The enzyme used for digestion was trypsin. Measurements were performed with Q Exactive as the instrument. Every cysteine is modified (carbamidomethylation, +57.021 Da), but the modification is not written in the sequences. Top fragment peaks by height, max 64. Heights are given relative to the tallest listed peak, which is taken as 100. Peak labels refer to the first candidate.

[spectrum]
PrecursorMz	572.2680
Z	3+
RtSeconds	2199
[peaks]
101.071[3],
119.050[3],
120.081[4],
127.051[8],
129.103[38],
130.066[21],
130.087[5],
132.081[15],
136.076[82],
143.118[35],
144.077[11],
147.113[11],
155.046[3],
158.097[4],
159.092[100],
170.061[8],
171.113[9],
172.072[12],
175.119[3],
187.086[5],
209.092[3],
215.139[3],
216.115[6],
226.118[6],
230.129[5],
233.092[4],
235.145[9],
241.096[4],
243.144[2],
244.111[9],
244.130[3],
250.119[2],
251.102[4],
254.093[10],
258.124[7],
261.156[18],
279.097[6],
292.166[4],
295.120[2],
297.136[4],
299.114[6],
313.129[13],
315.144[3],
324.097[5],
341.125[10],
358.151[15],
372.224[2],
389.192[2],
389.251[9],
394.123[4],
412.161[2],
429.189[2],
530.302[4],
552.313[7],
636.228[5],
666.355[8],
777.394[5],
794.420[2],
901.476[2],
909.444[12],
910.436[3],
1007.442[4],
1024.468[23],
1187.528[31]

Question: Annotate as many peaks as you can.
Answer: 147.113: y1 +K, 261.156: y2 +N, 389.251: y3 +K, 552.313: y4 +Y, 666.355: y5 +N, 794.420: y6 +Q, 909.444: y7 +D, 1024.468: y8 +D, 1187.528: y9 +Y, 172.072: b2 +NG, 358.151: b3 +W, 429.189: b4 +A, 129.103: y1-H2O, 130.087: y1-NH3, 243.144: y2-H2O, 244.130: y2-NH3, 372.224: y3-NH3, 777.394: y6-NH3, 1007.442: y8-NH3, 155.046: b2-NH3, 341.125: b3-NH3, 412.161: b4-NH3, 144.077: a2, 143.118: int. AV-CO, 171.113: int. AV, 230.129: int. WA-CO, 251.102: int. YD-CO, 258.124: int. WA, 279.097: int. YD, 292.166: int. YK, 315.144: int. GWA, 394.123: int. YDD, 101.071: immonium Q, 136.076: immonium Y, 159.092: immonium W

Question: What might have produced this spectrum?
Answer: NGWAVYDDQNYKNK
Match confidence: 0.99

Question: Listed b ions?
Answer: b2, b3 and b4.